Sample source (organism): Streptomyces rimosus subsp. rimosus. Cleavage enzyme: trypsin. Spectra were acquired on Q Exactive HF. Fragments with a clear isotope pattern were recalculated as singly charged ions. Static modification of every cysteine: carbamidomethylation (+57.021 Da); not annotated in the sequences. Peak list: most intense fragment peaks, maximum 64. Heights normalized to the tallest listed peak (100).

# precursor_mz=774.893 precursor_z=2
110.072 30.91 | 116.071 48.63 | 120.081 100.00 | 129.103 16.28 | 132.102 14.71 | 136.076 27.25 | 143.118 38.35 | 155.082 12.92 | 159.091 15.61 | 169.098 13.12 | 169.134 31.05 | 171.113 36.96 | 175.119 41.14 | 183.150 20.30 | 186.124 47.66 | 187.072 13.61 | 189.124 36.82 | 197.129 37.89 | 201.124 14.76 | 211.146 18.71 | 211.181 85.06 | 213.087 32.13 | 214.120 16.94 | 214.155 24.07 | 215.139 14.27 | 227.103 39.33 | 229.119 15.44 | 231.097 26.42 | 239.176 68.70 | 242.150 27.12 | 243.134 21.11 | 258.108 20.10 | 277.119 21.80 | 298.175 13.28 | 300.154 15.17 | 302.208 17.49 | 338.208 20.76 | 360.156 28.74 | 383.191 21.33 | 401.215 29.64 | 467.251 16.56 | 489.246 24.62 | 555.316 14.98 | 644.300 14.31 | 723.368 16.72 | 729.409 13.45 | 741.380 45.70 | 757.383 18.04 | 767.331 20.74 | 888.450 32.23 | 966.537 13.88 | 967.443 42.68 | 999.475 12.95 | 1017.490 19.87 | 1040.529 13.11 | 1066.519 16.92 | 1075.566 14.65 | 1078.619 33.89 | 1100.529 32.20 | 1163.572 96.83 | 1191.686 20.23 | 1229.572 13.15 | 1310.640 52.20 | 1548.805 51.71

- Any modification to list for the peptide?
  No, none.

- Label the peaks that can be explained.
  120.08 imm(F) | 132.10 y1 | 171.11 y2-H2O | 189.12 y2 | 214.16 a2 | 242.15 b2 | 258.11 EAG internal | 300.15 EIG internal | 302.21 y3 | 338.21 b3-NH3 | 467.25 b4-NH3 | 555.32 b5 | 723.37 b7-H2O | 741.38 b7 | 888.45 b8 | 999.48 b9-H2O | 1017.49 b9 | 1100.53 b10-H2O | 1229.57 b11-H2O

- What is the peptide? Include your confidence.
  {"QILEAGEFETEIGL": "99%"}

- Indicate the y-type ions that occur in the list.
  y1, y2 and y3.

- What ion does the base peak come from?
  Ion imm(F) is the peak at m/z 120.081: the immonium ion of phenylalanine.

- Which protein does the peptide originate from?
  Dihydrolipoamide acetyltransferase component of pyruvate dehydrogenase complex (dlaT, A0ABY3Z7Y8), residues 596 to 609.